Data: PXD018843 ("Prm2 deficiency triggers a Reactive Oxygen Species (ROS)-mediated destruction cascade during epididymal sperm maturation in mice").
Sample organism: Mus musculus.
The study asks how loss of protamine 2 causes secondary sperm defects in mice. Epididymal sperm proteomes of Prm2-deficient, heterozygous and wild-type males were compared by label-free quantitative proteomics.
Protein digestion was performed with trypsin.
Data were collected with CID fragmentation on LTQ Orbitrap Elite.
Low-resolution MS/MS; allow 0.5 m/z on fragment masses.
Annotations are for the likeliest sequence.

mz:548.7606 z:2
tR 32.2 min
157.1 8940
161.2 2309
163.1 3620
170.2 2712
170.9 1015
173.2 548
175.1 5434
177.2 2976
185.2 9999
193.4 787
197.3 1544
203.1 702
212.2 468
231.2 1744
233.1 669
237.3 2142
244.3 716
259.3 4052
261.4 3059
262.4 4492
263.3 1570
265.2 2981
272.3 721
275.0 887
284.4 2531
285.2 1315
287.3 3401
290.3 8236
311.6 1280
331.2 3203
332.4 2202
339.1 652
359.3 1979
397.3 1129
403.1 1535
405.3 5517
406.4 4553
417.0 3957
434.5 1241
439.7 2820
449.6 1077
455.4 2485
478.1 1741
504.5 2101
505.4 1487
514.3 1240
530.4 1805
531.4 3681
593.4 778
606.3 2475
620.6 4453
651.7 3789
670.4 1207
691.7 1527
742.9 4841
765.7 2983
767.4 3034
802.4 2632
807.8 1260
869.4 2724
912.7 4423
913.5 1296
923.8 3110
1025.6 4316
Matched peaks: a2 or y1-H2O 157.1; y1 175.1; b2 185.2; y2-H2O 272.3; y2 290.3; y3 405.3; y4 504.5; b5 593.4; y6 765.7; y7 912.7; y8 1025.6
Proposed peptide: ALFNM(ox)VDDR 99%
Modifications: oxidation on M5 | Molecular formula: C46H73N13O16S | Precursor error: +4.3 ppm | Intensity explained: 31% | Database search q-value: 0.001 | Protein match: Cytosolic 5'-nucleotidase 1B (Nt5c1b, Q91YE9) | Position in protein: 277-285 | Residues the ladder does not order: N4-M5